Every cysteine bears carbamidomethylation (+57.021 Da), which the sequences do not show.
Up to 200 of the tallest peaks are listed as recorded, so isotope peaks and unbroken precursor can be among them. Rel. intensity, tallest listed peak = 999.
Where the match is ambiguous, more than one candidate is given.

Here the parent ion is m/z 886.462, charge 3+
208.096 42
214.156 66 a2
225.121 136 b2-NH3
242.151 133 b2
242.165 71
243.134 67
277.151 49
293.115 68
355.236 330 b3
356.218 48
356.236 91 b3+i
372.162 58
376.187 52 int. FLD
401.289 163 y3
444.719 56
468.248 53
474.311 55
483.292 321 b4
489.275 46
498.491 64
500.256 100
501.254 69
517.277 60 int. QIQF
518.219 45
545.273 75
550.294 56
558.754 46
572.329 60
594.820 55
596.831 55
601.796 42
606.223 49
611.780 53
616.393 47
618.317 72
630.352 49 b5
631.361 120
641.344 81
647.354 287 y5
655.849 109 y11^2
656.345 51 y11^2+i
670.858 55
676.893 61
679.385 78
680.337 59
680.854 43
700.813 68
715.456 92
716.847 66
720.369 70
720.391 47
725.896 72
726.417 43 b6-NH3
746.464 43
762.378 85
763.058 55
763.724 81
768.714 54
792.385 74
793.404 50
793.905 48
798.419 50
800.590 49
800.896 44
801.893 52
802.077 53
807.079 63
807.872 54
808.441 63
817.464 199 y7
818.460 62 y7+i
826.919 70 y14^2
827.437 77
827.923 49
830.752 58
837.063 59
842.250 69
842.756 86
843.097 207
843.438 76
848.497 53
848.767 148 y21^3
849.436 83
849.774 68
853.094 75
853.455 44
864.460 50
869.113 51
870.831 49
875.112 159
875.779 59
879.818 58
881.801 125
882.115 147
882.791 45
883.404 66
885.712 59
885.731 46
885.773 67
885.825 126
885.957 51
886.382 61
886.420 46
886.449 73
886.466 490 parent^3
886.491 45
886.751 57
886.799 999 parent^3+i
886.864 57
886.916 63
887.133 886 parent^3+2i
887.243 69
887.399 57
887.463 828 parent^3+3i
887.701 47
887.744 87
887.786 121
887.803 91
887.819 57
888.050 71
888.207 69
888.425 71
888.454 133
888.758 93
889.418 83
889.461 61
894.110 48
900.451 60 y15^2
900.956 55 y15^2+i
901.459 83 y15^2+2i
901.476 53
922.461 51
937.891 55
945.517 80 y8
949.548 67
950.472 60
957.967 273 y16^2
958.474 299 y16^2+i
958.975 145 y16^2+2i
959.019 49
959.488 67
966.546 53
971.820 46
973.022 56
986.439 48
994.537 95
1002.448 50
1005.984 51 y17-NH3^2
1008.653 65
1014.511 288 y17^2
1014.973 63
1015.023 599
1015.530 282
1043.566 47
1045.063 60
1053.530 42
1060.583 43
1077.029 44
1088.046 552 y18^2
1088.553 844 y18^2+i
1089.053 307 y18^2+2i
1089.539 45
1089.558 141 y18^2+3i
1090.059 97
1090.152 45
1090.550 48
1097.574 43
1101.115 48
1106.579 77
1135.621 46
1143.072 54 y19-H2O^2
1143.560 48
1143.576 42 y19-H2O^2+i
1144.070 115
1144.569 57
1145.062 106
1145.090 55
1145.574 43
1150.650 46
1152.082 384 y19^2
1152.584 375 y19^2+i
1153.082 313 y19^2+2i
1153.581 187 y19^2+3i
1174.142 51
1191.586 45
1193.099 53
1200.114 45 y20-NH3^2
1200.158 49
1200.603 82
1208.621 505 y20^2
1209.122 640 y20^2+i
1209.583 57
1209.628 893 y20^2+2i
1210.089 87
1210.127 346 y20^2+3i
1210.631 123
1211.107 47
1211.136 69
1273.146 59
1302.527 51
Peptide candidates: {"IQIQFLDFVDQHDLQGIMDILR": "99%"}
Mods: none | Elemental formula: C120H189N31O35S | Calculated mass: 2656.3683 Da | Explained intensity: 54% | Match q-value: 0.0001

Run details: organism=Adineta vaga. Experimental condition: material: whole animal soluble protein extract. Enzyme used for proteolysis: trypsin. Spectra from timsTOF Pro.